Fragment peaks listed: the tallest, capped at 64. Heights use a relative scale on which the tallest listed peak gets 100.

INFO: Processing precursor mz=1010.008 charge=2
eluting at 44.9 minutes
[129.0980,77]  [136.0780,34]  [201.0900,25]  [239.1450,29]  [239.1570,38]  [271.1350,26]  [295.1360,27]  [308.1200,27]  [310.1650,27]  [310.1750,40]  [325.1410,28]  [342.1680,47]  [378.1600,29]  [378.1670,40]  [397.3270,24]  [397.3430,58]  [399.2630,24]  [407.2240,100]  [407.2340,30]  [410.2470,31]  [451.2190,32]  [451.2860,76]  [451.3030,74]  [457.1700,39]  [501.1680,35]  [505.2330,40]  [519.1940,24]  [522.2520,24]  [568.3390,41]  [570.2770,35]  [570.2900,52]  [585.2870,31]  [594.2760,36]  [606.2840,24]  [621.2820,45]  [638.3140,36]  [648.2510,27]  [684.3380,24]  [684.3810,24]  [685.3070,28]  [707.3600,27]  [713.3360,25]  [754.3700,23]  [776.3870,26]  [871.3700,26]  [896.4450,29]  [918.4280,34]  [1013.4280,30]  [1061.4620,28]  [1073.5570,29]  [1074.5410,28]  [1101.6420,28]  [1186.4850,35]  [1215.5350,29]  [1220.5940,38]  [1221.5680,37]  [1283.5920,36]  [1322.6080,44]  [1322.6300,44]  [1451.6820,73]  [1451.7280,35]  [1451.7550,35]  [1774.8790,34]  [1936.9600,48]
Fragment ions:
310.1750	y2
407.2240	y3
570.2900	y4
685.3070	y5
1074.5410	y8
1322.6300	y10
1451.6820	y11
568.3390	b5
1221.5680	b10
1774.8790	y14-H2O
378.1670	int ETF
505.2330	int FELD
136.0780	imm Y
Best match: LINNLETFFELDYPKY
Confidence in the match: 0.99
Modifications: none
Calculated mass: 2018.0037 Da
Explained intensity: 25%
Source protein: Ceramide glucosyltransferase (UGCG, Q16739)
Protein positions: 66-81
Residues the ladder does not order: L1-L5, T7-F8, F9-E10, K15-Y16

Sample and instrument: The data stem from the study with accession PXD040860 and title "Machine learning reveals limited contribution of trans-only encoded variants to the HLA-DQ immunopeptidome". Biological source: Homo sapiens. Conditions of this sample: run type: fraction series; strain: IHW09093; material: HLA-homozygous B lymphoblastoid cells; medium: RPMI with 15% fetal bovine serum and sodium pyruvate; extract: HLA-DQ-bound peptides (SPVL3 antibody affinity eluate); fraction: RP-HPLC fraction 28. No protease step here; the peptides were measured undigested. The peptides were measured on TripleTOF 5600.